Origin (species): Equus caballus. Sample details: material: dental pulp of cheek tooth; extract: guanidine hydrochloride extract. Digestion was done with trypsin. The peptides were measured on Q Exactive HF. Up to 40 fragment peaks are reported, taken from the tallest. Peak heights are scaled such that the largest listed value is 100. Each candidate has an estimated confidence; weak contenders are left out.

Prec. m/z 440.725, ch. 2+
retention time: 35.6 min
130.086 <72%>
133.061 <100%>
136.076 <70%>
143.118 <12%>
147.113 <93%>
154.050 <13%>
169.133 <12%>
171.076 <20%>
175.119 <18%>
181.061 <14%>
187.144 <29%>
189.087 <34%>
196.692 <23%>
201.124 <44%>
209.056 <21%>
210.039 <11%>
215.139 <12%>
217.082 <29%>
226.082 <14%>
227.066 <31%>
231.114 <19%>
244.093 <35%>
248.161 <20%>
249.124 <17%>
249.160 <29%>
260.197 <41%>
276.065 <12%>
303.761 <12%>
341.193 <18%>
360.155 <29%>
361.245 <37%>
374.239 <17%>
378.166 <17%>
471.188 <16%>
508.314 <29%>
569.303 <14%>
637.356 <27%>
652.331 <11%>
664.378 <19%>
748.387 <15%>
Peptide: DQEFTIK
Estimated probability: 0.99
Lower-ranked matches: none
Calculated monoisotopic mass: 879.4338 Da | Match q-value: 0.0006 | Source protein: Filamin A (FLNA, F7BH02) | Location: 988-994 | Taxon: Equus caballus | Order not fixed by the main ion series: D1-Q2
What each peak is:
130.086 <72%> <y(1)-NH3>
133.061 <100%> <none>
136.076 <70%> <none>
143.118 <12%> <none>
147.113 <93%> <y(1)>
154.050 <13%> <none>
169.133 <12%> <none>
171.076 <20%> <none>
175.119 <18%> <none>
181.061 <14%> <none>
187.144 <29%> <none>
189.087 <34%> <none>
196.692 <23%> <none>
201.124 <44%> <none>
209.056 <21%> <none>
210.039 <11%> <none>
215.139 <12%> <none>
217.082 <29%> <none>
226.082 <14%> <b(2)-H2O>
227.066 <31%> <b(2)-NH3>
231.114 <19%> <none>
244.093 <35%> <b(2)>
248.161 <20%> <none>
249.124 <17%> <none>
249.160 <29%> <none>
260.197 <41%> <y(2)>
276.065 <12%> <none>
303.761 <12%> <none>
341.193 <18%> <none>
360.155 <29%> <int. EFT-H2O>
361.245 <37%> <y(3)>
374.239 <17%> <none>
378.166 <17%> <int. EFT>
471.188 <16%> <none>
508.314 <29%> <y(4)>
569.303 <14%> <none>
637.356 <27%> <y(5)>
652.331 <11%> <none>
664.378 <19%> <none>
748.387 <15%> <y(6)-NH3>